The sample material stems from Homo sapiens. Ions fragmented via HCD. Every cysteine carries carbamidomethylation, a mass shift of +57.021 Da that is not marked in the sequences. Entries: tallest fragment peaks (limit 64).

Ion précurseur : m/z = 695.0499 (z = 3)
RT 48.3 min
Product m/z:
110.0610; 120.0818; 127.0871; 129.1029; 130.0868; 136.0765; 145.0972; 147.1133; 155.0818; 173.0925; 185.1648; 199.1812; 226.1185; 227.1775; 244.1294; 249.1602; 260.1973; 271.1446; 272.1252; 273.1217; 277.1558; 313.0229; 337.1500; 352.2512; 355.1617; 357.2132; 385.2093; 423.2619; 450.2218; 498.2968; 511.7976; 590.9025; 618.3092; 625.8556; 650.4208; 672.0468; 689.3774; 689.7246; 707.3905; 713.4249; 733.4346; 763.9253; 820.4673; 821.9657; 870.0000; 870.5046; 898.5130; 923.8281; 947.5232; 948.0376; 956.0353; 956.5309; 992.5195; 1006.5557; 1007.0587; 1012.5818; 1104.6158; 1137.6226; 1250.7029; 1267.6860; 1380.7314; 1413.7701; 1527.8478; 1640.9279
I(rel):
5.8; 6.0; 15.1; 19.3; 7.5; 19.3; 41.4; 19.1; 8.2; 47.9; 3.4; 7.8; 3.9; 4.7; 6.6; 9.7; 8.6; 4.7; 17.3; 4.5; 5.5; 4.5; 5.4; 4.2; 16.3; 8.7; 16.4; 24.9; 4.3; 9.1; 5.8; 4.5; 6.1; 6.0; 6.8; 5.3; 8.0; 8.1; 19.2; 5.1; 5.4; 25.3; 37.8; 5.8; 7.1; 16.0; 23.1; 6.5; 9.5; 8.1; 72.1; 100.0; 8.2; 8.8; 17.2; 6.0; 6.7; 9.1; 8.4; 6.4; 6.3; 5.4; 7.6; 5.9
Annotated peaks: 147.1133 y1 | 260.1973 y2 | 423.2619 y3 | 650.4208 y5 | 511.7976 y8++ | 1137.6226 y9 | 1250.7029 y10 | 625.8556 y10++ | 1413.7701 y11 | 707.3905 y11++ | 763.9253 y12++ | 820.4673 y13++ | 870.0000 y14++ | 898.5130 y15++ | 956.0353 y16++ | 1006.5557 y17++ | 173.0925 b2 | 129.1029 y1-H2O | 130.0868 y1-NH3 | 947.5232 y16-NH3++ | 155.0818 b2-H2O | 145.0972 a2 | 689.3774 precursor-NH3+++ | 199.1812 int(LL-CO) | 227.1775 int(LL) | 244.1294 int(DK) | 249.1602 int(LY-CO) | 272.1252 int(N(deam)GV) | 277.1558 int(LY) | 357.2132 int(LDK) | 385.2093 int(N(deam)GVL) | 136.0765 imm Y | 956.5309 y16++ isotope | 1007.0587 y17++ isotope
Match: ATN(deam)GVLLYLDKEDKVYLK
Certainty: secure
Elemental formula: C96H155N21O30
Calculated monoisotopic mass: 2082.1249 Da
Cleavages seen: 14 of 17
Protein match: Cerebellin-4 (CBLN4, Q9NTU7)
Taxon: Homo sapiens